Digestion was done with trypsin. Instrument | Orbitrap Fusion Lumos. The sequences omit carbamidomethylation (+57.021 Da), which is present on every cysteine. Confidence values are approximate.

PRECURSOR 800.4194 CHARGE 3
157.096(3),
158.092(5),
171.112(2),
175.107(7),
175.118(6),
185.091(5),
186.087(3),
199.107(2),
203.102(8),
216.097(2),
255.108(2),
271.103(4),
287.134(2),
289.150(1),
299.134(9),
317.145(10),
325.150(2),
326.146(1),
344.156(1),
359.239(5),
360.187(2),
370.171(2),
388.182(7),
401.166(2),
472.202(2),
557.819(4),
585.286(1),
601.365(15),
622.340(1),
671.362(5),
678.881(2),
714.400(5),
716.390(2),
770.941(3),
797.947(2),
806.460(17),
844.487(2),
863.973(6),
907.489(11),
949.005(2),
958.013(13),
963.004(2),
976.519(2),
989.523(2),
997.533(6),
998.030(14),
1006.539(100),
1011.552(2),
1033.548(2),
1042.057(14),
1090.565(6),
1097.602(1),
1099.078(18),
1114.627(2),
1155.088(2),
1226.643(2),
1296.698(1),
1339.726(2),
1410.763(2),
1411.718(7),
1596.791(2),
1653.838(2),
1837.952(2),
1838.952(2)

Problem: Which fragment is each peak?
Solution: y1 +R (175.118) | y3 +AI (359.239) | y5 +LE (601.365) | y6 +D (716.390) | y7 +K (844.487) | y9 +NR (1114.627) | y9 2+ (557.819) | y10 2+ +E (622.340) | y11 2+ +L (678.881) | y12 2+ +A (714.400) | y13 2+ +L (770.941) | y14 2+ +A (806.460) | y15 2+ +D (863.973) | y16 2+ +S (907.489) | y17 2+ +T (958.013) | y18 2+ +P (1006.539) | y19 2+ +A (1042.057) | y20 2+ +N (1099.078) | b2 +TT (203.102) | b3 +N (317.145) | b4 +A (388.182) | y1-NH3 (158.092) | y9-NH3 (1097.602) | y10-NH3 (1226.643) | y11-NH3 (1339.726) | y12-NH3 (1410.763) | y14-NH3 2+ (797.947) | y17-H2O 2+ (949.005) | y18-H2O 2+ (997.533) | y18-NH3 2+ (998.030) | y19-NH3 2+ (1033.548) | y20-NH3 2+ (1090.565) | b2-H2O (185.091) | b3-H2O (299.134) | b4-H2O (370.171) | a2 (175.107) | a3 (289.150) | a4 (360.187) | int(PT-CO) (171.112) | int(NA) (186.087) | int(PT) (199.107) | int(TN) (216.097) | int(TNA) (287.134) | int(PTSD) (401.166) | int(PTSDA) (472.202) | int(PTSDAL) (585.286)

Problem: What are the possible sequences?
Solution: {"TTNAPTSDALALENRKDLEAIR": "99%"}

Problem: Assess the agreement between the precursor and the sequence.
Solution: Expected m/z 800.4223; deviation -3.7 ppm.